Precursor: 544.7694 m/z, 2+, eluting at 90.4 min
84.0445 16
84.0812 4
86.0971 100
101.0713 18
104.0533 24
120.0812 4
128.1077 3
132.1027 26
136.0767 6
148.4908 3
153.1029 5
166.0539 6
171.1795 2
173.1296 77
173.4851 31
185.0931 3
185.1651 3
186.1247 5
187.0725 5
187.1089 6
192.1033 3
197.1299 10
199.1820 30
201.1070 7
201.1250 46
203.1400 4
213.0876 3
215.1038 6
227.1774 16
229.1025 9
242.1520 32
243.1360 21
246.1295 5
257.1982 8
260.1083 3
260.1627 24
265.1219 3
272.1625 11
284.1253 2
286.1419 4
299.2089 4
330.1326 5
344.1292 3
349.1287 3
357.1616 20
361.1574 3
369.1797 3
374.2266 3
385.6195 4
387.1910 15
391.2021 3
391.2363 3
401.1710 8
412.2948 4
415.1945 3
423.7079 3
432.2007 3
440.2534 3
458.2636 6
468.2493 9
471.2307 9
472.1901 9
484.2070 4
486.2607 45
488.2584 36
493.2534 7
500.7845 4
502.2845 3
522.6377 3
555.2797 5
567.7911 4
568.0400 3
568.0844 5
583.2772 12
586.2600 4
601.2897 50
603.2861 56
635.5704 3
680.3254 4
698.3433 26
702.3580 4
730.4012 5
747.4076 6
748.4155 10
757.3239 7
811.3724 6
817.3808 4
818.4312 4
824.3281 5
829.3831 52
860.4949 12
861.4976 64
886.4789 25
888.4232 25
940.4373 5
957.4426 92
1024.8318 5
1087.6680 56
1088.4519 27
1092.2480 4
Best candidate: SLADVDPMQL - 99%
Modified residues: none | Error: +2.1 ppm | Species: Homo sapiens
Peak assignments: 86.10 is immonium L/I; 957.44 is b9; 173.13 is a2; 603.29 is y5; 829.38 is b8; 601.29 is b6; 201.13 is b2; 486.26 is b5; 488.26 is y4; 242.15 is y2-H2O; 132.10 is y1; 698.34 is b7; 888.42 is y8; 260.16 is y2; 104.05 is immonium M; 243.14 is y2-NH3; 357.16 is int(PMQ); 101.07 is immonium Q; 84.04 is immonium Q-NH3; 387.19 is b4; 583.28 is b6-H2O; 272.16 is b3; 471.23 is y4-NH3; 472.19 is int(DPMQ); 468.25 is b5-H2O; 229.10 is int(PM); 401.17 is int(ADVD); 201.11 is int(PM-CO); 458.26 is a5; 215.10 is int(DV); 811.37 is b8-H2O; 187.11 is int(DV-CO); 187.07 is int(AD); 330.13 is int(DVD); 702.36 is y6; 586.26 is y5-NH3; 286.14 is int(ADV); 817.38 is y7; 680.33 is b7-H2O; 369.18 is b4-H2O; 391.20 is y3; 260.11 is int(MQ); 213.09 is int(DP); 185.09 is int(DP-CO); 344.13 is int(DPM)

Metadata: Sampled organism(s): Homo sapiens. Sample details: run type: fraction series; strain: SK-N-MC expressing HLA-A*02:01; material: cells; health: Ewing sarcoma; treatment: untreated; extract: HLA class I peptides (bb7.2 immunoprecipitation); fraction: 5. These peptides were analyzed without prior protease digestion. Recorded on Orbitrap Fusion.